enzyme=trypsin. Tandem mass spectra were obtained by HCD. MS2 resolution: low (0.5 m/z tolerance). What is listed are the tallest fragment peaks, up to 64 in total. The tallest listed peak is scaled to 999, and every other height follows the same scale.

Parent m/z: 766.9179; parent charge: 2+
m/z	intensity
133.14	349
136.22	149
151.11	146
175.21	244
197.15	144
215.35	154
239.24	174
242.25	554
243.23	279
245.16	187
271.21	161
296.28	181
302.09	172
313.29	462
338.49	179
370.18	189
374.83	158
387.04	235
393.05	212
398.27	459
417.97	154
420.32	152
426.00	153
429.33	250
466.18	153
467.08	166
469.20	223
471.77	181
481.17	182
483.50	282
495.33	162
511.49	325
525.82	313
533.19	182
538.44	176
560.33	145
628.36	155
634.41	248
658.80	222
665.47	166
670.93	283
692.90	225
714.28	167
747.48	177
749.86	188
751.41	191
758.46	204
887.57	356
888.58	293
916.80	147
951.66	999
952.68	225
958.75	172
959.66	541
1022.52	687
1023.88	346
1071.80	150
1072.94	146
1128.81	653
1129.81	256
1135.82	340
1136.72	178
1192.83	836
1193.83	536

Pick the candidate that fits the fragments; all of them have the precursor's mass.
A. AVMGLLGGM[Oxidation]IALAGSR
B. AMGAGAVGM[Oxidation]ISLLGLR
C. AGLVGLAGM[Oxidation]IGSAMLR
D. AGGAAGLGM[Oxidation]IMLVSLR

Final answer: C, AGLVGLAGM[Oxidation]IGSAMLR. Looking at matched b and y ions, we get 5 for A, 3 for B, 10 for C and 2 for D.

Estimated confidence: secure, 99%
Matched peaks:
* 175.21 = y1
* 634.41 = y6
* 747.48 = y7
* 951.66 = y9
* 1022.52 = y10
* 1135.82 = y11
* 1192.83 = y12
* 242.25 = b3
* 398.27 = b5
* 511.49 = b6
* 271.21 = y2-NH3
* 560.33 = y5-NH3
* 313.29 = a4
* 483.50 = a6
* 952.68 = y9 13C
* 1136.72 = y11 13C
* 1193.83 = y12 13C